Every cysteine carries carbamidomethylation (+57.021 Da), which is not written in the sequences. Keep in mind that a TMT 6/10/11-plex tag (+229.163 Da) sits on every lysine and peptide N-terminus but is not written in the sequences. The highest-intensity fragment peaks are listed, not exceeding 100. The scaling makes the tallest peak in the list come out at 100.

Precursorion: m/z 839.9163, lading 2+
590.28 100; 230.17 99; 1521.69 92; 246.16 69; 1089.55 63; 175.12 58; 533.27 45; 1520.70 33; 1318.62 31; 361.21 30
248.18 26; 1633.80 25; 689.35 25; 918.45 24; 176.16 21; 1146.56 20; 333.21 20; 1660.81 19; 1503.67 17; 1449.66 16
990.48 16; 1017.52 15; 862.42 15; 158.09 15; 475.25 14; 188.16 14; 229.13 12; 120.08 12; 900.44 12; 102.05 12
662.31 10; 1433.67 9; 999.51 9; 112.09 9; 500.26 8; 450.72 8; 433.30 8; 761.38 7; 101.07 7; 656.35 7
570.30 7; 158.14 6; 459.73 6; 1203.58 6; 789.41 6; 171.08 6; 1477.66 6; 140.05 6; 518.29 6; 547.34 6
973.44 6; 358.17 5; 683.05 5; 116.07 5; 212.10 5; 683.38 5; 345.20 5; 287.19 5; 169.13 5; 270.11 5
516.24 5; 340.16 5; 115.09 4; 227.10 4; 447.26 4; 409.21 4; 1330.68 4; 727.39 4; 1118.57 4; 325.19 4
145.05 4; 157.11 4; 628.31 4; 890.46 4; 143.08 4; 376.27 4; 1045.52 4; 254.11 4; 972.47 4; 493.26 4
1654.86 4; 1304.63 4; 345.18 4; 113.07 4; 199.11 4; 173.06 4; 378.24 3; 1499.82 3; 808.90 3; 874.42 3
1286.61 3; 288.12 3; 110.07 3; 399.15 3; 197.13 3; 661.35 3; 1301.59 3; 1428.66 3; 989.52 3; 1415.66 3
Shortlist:
#1 MNDVQTVEGTEAR [99%]
Modified residues: only the fixed ones | Formula: C65[13C]4H116N19[15N]O26S | Monoisotopic mass: 1677.8195 Da | Error: -0.9 ppm | Intensity explained: 62% | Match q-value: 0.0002 | From protein: Ig-like domain-containing protein (NEMVEDRAFT_v1g80526, A7RGL7) | Species: Nematostella vectensis | Precursor neutral mass: 1677.818 Da | Order taken from the database: none
Peak labels: 101.07 immonium Q, 102.05 immonium E, 112.09 immonium R-NH3, 157.11 y1-H2O, 158.09 y1-NH3, 175.12 y1, 229.13 y2-NH3, 230.17 intact tag, 246.16 y2, 270.11 internal EGT-H2O, 288.12 internal EGT, 333.21 a1, 358.17 y3-NH3, 361.21 b1, 447.26 a2, 475.25 b2, 516.24 y5-NH3, 533.27 y5, 590.28 b3, 661.35 a4, 662.31 y6, 689.35 b4, 761.38 y7, 862.42 y8, 890.46 a6, 900.44 b6-H2O, 918.45 b6, 972.47 y9-H2O, 989.52 a7, 990.48 y9, 999.51 b7-H2O, 1017.52 b7, 1089.55 y10, 1118.57 a8, 1146.56 b8, 1203.58 b9, 1286.61 b10-H2O, 1301.59 y12-NH3, 1304.63 b10, 1318.62 y12, 1415.66 b11-H2O, 1433.67 b11

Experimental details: Origin (species): Nematostella vectensis. The sample: material: decellularized mesoglea (extracellular matrix). Enzyme: trypsin. Spectra from Q Exactive.